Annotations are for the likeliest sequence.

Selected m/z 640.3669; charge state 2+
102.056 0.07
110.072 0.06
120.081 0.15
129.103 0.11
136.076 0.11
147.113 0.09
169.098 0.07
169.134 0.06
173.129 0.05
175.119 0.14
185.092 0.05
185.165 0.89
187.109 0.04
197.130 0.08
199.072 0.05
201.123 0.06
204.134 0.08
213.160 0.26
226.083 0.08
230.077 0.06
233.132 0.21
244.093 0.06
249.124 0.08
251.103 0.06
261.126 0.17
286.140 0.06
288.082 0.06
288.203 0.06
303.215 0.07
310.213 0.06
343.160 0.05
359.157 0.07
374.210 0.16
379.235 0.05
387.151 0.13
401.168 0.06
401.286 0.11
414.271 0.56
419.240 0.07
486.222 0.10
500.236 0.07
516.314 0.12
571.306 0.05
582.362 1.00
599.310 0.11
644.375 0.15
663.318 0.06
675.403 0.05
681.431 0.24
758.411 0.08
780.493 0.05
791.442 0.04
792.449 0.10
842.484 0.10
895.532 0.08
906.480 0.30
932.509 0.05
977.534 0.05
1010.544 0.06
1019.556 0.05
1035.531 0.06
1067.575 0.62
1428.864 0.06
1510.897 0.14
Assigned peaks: y_1 +K 147.11, y_2 +G 204.13, y_4 +PL 414.27, y_6 +PA 582.36, y_7 +V 681.43, y_8 +V 780.49, y_9 +D 895.53, y_10 +D 1010.54, y_11 +G 1067.58, b_2 +VI 213.16, b_5 +GDD 500.24, b_6 +V 599.31, y_1-H2O 129.10, y_2-NH3 187.11, a_2 185.17, a_6 571.31, internal-PA 169.10, internal-VP-CO 169.13, internal-VP 197.13, internal-IGD 286.14, internal-GDD 288.08, internal-PAPL 379.24, internal-GDDV 387.15, internal-IGDD 401.17
Shortlist:
1) VIGDDVVPAPLGK, confident
Calculated monoisotopic mass: 1278.7184 Da
Mass error: +0.7 ppm
Intensity explained: 57%
Bond coverage: 9 of 12
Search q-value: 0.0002
From protein: VASt domain-containing protein (SMACR_07066, A0A8S8ZG04)
Residues the ladder does not order: V1-I2, P8-A9, P10-L11

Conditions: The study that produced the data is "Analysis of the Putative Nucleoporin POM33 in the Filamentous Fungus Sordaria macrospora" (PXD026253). Organism: Sordaria macrospora. The study asks which proteins interact with the putative nucleoporin POM33 in Sordaria macrospora, and whether it anchors the STRIPAK complex. TagRFP-T pulldowns from a POM33-TagRFP-T complemented deletion strain were compared with a free TagRFP-T control strain, with three biological replicates in two independent experiments, followed by label-free quantification. Recorded for this sample: material: mycelium; medium: biomalt maize medium (BMM), liquid; time: 3 days growth; extract: anti-TagRFP-T pulldown, in-gel tryptic digest. The digesting enzyme was trypsin. The instrument used was Q Exactive HF. Fragments with a clear isotope pattern were recalculated as singly charged ions.